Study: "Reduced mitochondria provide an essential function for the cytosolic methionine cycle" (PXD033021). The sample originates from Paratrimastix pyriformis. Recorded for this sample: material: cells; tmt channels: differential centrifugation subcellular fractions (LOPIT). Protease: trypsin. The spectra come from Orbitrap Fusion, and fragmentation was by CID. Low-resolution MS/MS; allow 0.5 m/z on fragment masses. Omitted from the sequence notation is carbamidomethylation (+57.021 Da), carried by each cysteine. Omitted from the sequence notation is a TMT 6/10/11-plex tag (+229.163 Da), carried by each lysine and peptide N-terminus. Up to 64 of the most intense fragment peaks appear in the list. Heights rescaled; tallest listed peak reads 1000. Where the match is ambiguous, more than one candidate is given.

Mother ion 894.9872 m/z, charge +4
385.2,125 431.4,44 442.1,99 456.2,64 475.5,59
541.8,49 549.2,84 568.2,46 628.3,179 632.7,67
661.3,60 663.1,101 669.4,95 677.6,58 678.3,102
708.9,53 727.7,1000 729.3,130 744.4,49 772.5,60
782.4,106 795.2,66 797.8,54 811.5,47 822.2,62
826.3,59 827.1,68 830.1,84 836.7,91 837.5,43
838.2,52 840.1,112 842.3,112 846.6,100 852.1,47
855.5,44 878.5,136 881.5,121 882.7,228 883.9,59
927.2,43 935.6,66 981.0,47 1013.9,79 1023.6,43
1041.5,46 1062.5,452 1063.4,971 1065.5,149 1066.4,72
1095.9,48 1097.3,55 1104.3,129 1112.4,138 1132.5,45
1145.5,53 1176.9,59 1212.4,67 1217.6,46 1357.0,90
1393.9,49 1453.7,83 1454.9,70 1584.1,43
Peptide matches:
1. SIPTPPICMQVPPFMTPVDLVSTGIQVGPLR (99%)
Chemical formula: C159[13C]4H267N38[15N]O44S3; Mass error: +2.1 ppm; Explained intensity: 35%; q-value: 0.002; Taxon: Paratrimastix pyriformis; Neutral mass: 3575.920 Da; Peptide ends: one end was not made by the enzyme; Stretches of unproven order: S1-T4, P5-I7, C8-M15, T16-G24, Q26-V27, P29-R31
Peak annotations: y3 (385.2) | y4 (442.1) | y6 (669.4) | y7 (782.4) | y16(2+) (826.3) | b4 (628.3) | b7 (935.6) | y13(2+) or b10(2+) (678.3) | y14(2+) or b11(2+) (727.7) | y20(2+) or b17(2+) (1062.5) | y21(2+) or b18(2+) (1112.4) | y14 or b11 (1453.7)